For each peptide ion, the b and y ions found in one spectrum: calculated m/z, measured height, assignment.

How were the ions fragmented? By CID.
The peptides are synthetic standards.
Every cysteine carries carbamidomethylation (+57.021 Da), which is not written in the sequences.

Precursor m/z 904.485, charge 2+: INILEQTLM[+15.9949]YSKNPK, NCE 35
    341.218;38 b3
    358.208;25 y3
    454.302;12 b4
    486.303;25 y4
    573.336;38 y5
    583.345;12 b5
    613.316;12 y10(2+)
    677.837;25 y11(2+)
    711.404;38 b6
    725.884;25 b12(2+)
    734.379;50 y12(2+)
    736.399;62 y6
    782.906;62 b13(2+)
    790.921;100 y13(2+)
    812.451;38 b7
    831.432;12 b14(2+)
    847.943;38 y14(2+)
    883.434;75 y7
    996.518;62 y8
    1072.571;12 b9
    1097.566;62 y9
    1225.625;50 y10
    1235.634;25 b10
    1354.667;50 y11
    1450.761;25 b12
    1467.751;12 y12
    1564.804;38 b13

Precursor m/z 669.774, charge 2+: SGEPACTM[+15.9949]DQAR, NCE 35
    374.215;2 y3
    442.193;2 b5
    449.181;2 y7(2+)
    489.242;3 y4
    533.226;100 y9(2+)
    597.748;5 y10(2+)
    602.224;5 b6
    636.277;2 y5
    703.272;1 b7
    737.325;6 y6
    850.307;1 b8
    897.355;5 y7
    968.392;2 y8
    1065.445;6 y9
    1164.430;1 b11

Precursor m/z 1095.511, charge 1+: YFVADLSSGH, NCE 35
    311.139;2 b2
    387.162;55 y4
    410.207;6 b3
    481.245;10 b4
    500.246;100 y5
    596.271;29 b5
    615.273;69 y6
    686.310;86 y7
    709.356;60 b6
    785.379;63 y8
    796.388;19 b7
    883.420;25 b8
    932.447;12 y9
    940.441;69 b9

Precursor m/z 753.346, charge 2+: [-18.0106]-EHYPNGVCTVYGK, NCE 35
    249.098;24 b2
    340.643;2 b6(2+)
    367.198;9 y3
    412.162;36 b3
    466.266;4 y4
    470.193;3 b8(2+)
    499.242;5 y9(2+)
    509.214;3 b4
    520.716;7 b9(2+)
    547.769;5 y10(2+)
    567.314;5 y5
    623.257;7 b5
    629.300;25 y11(2+)
    651.782;1 b11(2+)
    680.279;6 b6
    697.830;3 y12(2+)
    727.344;16 y6
    779.347;8 b7
    826.413;4 y7
    883.434;11 y8
    939.378;3 b8
    997.477;6 y9
    1040.425;2 b9
    1094.530;100 y10
    1139.494;5 b10
    1257.593;9 y11
    1302.557;7 b11
    1359.579;3 b12

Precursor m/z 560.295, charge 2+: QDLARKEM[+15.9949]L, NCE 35
    279.137;8 y2
    382.210;8 y6(2+)
    438.752;100 y7(2+)
    494.748;25 b8(2+)
    712.410;17 b6
    763.413;17 y6
    841.453;8 b7
    876.497;17 y7

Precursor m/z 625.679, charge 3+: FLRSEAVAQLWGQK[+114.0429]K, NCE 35
    261.160;4 b2
    287.669;2 y4(2+)
    352.690;1 b6(2+)
    380.709;14 y5(2+)
    389.251;9 y2
    402.224;4 b7(2+)
    417.261;3 b3
    437.251;21 y6(2+)
    501.280;27 y7(2+)
    504.293;2 b4
    517.309;8 y3
    536.799;9 y8(2+)
    558.314;24 b10(2+)
    574.331;79 y4
    586.333;5 y9(2+)
    633.336;3 b5
    651.354;19 b11(2+)
    679.864;8 b12(2+)
    686.373;1 y11(2+)
    704.373;9 b6
    729.889;3 y12(2+)
    743.894;6 b13(2+)
    760.410;100 y5
    803.441;26 b7
    807.939;2 y13(2+)
    864.963;14 b14(2+)
    873.494;27 y6
    874.478;31 b8
    1001.553;4 y7
    1002.537;27 b9
    1072.590;2 y8
    1115.621;17 b10

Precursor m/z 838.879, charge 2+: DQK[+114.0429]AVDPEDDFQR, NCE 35
    450.246;6 y3
    486.231;14 b3
    557.268;10 b4
    565.273;11 y4
    656.336;26 b5
    680.300;6 y5
    717.336;20 y11(2+)
    771.363;43 b6
    781.366;15 y12(2+)
    809.342;1 y6
    906.395;100 y7
    997.458;2 b8
    1021.422;58 y8
    1112.485;5 b9
    1120.491;22 y9
    1191.528;26 y10
    1227.512;3 b10
    1374.581;1 b11
    1433.666;1 y11
    1502.639;2 b12

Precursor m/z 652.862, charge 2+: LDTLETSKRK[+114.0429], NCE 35
    229.118;2 b2
    261.156;3 y1
    330.166;7 b3
    367.219;1 y5(2+)
    417.257;10 y2
    431.741;6 y6(2+)
    443.250;1 b4
    488.283;9 y7(2+)
    522.788;2 b9(2+)
    538.807;100 y8(2+)
    545.352;7 y3
    572.293;2 b5
    596.320;18 y9(2+)
    632.384;14 y4
    733.432;33 y5
    862.474;30 y6
    975.558;4 y7
    1044.568;5 b9
    1076.606;1 y8